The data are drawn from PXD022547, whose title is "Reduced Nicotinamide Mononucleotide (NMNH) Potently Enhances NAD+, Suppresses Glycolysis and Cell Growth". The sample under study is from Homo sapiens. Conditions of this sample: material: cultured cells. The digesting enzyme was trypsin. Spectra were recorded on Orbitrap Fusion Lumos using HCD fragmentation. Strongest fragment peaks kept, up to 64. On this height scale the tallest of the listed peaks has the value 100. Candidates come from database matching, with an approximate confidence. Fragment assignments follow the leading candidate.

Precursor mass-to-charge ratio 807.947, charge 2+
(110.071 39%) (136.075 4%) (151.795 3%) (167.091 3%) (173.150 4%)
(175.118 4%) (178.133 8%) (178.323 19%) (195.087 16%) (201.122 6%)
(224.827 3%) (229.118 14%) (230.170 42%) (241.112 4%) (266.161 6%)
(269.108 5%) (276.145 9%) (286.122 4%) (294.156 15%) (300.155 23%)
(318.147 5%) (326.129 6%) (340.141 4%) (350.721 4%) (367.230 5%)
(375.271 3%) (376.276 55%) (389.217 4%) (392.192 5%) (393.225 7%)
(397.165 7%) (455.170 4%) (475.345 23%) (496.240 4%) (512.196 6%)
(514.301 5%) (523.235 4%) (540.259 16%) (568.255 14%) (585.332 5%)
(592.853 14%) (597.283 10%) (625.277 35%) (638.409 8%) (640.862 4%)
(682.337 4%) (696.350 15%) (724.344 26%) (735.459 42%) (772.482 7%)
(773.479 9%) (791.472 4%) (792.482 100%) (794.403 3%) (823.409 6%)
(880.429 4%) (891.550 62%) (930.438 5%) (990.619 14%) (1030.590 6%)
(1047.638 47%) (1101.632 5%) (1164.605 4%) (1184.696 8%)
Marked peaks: immonium H at 110.071, immonium Y at 136.075, int(HG-28) at 167.091, int(HG) at 195.087, a2 at 201.122, b2 at 229.118, intact tag at 230.170, int(MH-28) at 241.112, int(MH) at 269.108, int(HGV) at 294.156, b3 at 300.155, int(GPY) at 318.147, int(MHG) at 326.129, int(AMH) at 340.141, y1 at 376.276, int(HGVV) at 393.225, int(AMHG) at 397.165, int(DAMH) at 455.170, y2 at 475.345, a5 at 540.259, b5 at 568.255, y9^2 at 592.853, a6 at 597.283, b6 at 625.277, y3 at 638.409, a7 at 696.350, b7 at 724.344, y4 at 735.459, y5 at 792.482, b8 at 823.409, b9 at 880.429, y6 at 891.550, y7 at 990.619, y8 at 1047.638, y9 at 1184.696
Rank 1: IDAMHGVVGPYVK(+229.16) (prob. 99%)
Mods: a TMT 6/10/11-plex tag on K13
Calculated monoisotopic mass: 1613.8802 Da
Share of listed intensity explained: 82%
Backbone bonds with an ion: 11 of 12
Neutral mass: 1613.879 Da
Residues whose order the peaks leave open: I1-D2